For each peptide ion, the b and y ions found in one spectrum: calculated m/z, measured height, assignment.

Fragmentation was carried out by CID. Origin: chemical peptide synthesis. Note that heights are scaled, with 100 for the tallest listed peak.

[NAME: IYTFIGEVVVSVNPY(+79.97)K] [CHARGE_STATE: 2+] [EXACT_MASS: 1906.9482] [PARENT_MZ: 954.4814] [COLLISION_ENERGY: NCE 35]
mz	height	Annotation
378.20	2	b3
390.14	6	y2
487.20	38	y3
525.27	6	b4
601.24	48	y4
635.81	2	y11²⁺
638.35	13	b5
692.35	6	y12²⁺
695.38	8	b6
700.31	20	y5
765.88	9	y13²⁺
787.34	100	y6
816.41	17	y14²⁺
824.42	11	b7
886.41	47	y7
897.94	27	y15²⁺
923.49	62	b8
985.48	52	y8
1022.56	39	b9
1084.54	20	y9
1121.62	56	b10
1208.66	13	b11
1213.59	11	y10
1270.61	67	y11
1307.72	8	b12
1383.69	17	y12
1421.77	26	b13
1518.82	5	b14
1530.76	6	y13
1631.81	4	y14
1761.85	4	b15

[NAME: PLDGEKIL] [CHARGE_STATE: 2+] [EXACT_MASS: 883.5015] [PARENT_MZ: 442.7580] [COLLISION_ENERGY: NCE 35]
mz	height	Annotation
132.10	5	y1
211.14	35	b2
245.19	18	y2
320.67	3	b6²⁺
326.17	17	b3
373.28	5	y3
377.21	73	b7²⁺
383.19	4	b4
394.23	2	y7²⁺
502.32	4	y4
512.24	11	b5
559.34	18	y5
640.33	45	b6
674.37	100	y6
753.41	27	b7
787.46	15	y7

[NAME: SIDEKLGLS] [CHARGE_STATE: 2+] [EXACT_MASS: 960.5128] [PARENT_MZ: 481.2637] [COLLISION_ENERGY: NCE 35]
mz	height	Annotation
201.12	25	b2
219.13	4	y2
276.16	2	y3
316.15	5	b3
372.20	2	b7²⁺
381.21	3	y7²⁺
389.24	3	y4
428.74	29	b8²⁺
437.75	4	y8²⁺
445.19	6	b4
517.33	5	y5
573.29	1	b5
646.38	8	y6
686.37	2	b6
743.39	5	b7
761.40	100	y7
856.48	8	b8

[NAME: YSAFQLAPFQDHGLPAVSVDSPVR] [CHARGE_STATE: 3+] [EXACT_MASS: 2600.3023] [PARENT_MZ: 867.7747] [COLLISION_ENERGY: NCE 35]
mz	height	Annotation
458.27	8	y4
469.21	2	b4
573.30	2	y5
597.27	4	b5
598.84	1	y12²⁺
672.37	2	y6
710.35	9	b6
724.88	2	y14²⁺
759.40	6	y7
781.39	11	b7
788.38	8	b14²⁺
858.47	2	y8
910.97	56	y17²⁺
921.96	2	b17²⁺
929.51	1	y9
946.49	100	y18²⁺
1003.03	62	y19²⁺
1026.56	18	y10
1067.06	28	y20²⁺
1072.53	4	b20²⁺
1140.59	19	y21²⁺
1176.11	9	y22²⁺
1196.66	2	y12
1219.63	2	y23²⁺
1333.72	1	y13
1575.76	2	b14
1576.81	1	y15

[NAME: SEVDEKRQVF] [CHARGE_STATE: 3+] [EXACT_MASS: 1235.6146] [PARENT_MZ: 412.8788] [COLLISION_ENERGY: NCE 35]
mz	height	Annotation
166.09	2	y1
217.08	12	b2
339.21	2	y5²⁺
403.73	18	y6²⁺
431.18	2	b4
461.24	9	y7²⁺
510.78	100	y8²⁺
536.28	4	b9²⁺
575.30	3	y9²⁺

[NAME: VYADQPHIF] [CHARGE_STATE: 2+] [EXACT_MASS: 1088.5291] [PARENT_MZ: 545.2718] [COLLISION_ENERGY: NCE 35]
mz	height	Annotation
166.09	1	y1
263.14	66	b2
279.17	2	y2
334.18	14	b3
406.19	5	b7²⁺
414.21	6	y7²⁺
416.23	4	y3
449.20	19	b4
462.73	21	b8²⁺
495.74	19	y8²⁺
513.28	57	y4
577.26	25	b5
641.34	20	y5
756.37	42	y6
811.37	7	b7
827.40	100	y7
924.46	4	b8
990.47	14	y8

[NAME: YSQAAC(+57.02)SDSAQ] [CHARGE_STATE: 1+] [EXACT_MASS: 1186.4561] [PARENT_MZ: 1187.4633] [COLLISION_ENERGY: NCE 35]
mz	height	Annotation
450.20	2	b4
507.20	1	y5
521.24	10	b5
667.24	25	y6
681.27	10	b6
738.27	9	y7
768.30	7	b7
809.31	9	y8
883.33	27	b8
937.37	12	y9
970.36	28	b9
1024.40	11	y10
1041.39	100	b10

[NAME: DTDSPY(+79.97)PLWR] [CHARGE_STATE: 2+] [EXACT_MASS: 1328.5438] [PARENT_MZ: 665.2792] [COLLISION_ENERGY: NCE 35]
mz	height	Annotation
217.08	5	b2
332.11	5	b3
361.20	5	y2
407.69	2	y5²⁺
419.14	28	b4
456.21	97	y6²⁺
474.28	3	y3
499.73	44	y7²⁺
516.19	6	b5
557.24	28	y8²⁺
571.34	34	y4
607.77	10	y9²⁺
759.22	15	b6
814.36	6	y5
856.28	4	b7
911.42	100	y6
969.36	3	b8
998.45	17	y7
1113.48	5	y8
1155.44	7	b9

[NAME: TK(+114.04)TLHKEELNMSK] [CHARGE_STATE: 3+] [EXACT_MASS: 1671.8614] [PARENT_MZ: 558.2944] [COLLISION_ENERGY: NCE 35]
mz	height	Annotation
234.14	8	y2
240.12	2	y4²⁺
344.19	24	b2
348.20	4	b5²⁺
361.18	1	y6²⁺
365.19	5	y3
412.24	46	b6²⁺
425.70	1	y7²⁺
445.24	8	b3
476.76	19	b7²⁺
479.23	13	y4
489.75	61	y8²⁺
541.29	35	b8²⁺
592.31	24	y5
597.83	9	b9²⁺
614.82	14	y10²⁺
654.85	11	b10²⁺
665.35	100	y11²⁺
695.38	35	b5
720.37	15	b11²⁺
721.35	40	y6
763.89	14	b12²⁺
786.41	17	y12²⁺
823.48	2	b6
850.40	52	y7
978.49	11	y8
1115.55	2	y9

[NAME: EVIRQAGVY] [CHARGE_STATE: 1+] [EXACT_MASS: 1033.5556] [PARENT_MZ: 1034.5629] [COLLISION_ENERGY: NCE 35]
mz	height	Annotation
338.17	2	y3
342.20	1	b3
498.30	37	b4
537.27	4	y5
626.36	14	b5
693.37	10	y6
697.40	7	b6
754.42	24	b7
806.45	9	y7
853.49	100	b8
905.52	69	y8

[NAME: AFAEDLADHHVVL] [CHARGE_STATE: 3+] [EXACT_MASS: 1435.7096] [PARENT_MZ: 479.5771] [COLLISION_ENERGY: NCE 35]
mz	height	Annotation
219.11	6	b2
452.26	2	y8²⁺
509.77	1	y9²⁺
574.29	4	y10²⁺
603.78	3	b11²⁺
604.36	1	y5
609.81	100	y11²⁺
653.31	9	b12²⁺
683.34	7	y12²⁺

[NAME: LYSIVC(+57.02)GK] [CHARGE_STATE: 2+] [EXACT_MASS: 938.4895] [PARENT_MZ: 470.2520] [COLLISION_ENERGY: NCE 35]
mz	height	Annotation
277.15	34	b2
364.19	9	b3
413.71	2	y7²⁺
463.23	12	y4
576.34	8	b5
663.35	100	y6
826.41	4	y7